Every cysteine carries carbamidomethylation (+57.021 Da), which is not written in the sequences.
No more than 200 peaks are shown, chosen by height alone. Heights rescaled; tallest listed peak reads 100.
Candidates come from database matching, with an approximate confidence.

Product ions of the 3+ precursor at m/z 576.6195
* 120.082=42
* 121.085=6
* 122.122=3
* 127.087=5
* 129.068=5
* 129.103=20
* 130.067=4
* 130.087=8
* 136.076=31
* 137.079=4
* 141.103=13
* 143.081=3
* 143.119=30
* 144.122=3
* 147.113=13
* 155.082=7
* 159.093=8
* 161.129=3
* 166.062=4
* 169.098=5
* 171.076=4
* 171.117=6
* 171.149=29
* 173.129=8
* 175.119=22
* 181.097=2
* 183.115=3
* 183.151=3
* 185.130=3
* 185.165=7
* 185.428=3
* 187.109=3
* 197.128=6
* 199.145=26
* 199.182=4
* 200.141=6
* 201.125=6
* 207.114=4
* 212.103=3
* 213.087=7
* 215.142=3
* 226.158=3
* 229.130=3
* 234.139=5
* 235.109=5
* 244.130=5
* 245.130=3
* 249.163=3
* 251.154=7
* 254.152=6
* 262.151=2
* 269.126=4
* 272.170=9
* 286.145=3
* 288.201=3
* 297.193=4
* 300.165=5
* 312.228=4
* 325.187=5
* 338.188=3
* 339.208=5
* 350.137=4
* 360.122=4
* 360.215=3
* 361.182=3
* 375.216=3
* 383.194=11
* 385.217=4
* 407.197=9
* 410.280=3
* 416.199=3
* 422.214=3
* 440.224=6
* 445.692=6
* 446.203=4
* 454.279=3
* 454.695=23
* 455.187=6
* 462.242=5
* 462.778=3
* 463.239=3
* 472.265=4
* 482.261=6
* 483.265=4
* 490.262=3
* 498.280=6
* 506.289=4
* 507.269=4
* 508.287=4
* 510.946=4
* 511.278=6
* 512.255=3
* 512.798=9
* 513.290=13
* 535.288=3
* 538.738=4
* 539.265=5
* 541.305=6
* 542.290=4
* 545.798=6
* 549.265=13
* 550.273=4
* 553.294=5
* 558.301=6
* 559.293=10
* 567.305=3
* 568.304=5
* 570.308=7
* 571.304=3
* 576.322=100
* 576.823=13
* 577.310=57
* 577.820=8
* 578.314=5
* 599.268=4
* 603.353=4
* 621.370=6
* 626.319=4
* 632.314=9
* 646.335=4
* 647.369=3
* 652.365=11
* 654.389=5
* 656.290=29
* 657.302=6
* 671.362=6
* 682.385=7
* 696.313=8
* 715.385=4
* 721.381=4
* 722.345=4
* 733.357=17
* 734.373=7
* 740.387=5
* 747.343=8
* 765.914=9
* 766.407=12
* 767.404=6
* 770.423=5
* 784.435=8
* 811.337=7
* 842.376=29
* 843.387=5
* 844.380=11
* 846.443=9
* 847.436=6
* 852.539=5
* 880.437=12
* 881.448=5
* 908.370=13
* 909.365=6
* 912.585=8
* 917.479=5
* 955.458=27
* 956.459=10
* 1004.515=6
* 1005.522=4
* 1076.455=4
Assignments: y(1) +R at 175.119 | y(3) +GE at 361.182 | y(3)²⁺ at 181.097 | y(5) +ST at 549.265 | y(7) +DM(ox) at 811.337 | y(8) +P at 908.370 | y(8)²⁺ at 454.695 | y(10) +PA at 1076.455 | y(10)²⁺ at 538.738 | b(4) at 325.187 | b(6) +ID at 553.294 | b(7) +V at 652.365 | y(8)-CH4SO at 844.380 | y(8)-H2O²⁺ at 445.692 | b(6)-H2O at 535.288 | a(2) at 143.119 | a(4) at 297.193 | a(2)+i at 144.122 | y(5)+i at 550.273
Proposed peptides:
- IGPGIDVPAPDM(ox)STGER (confidence 75%)
Neutral mass: 1726.837 Da

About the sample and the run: Organism: Homo sapiens. Sample details: material: kidney biopsy, formalin-fixed paraffin-embedded; clinical group: focal segmental glomerulosclerosis (children). The protease used was trypsin. Instrument = Q Exactive HF; fragmentation = HCD.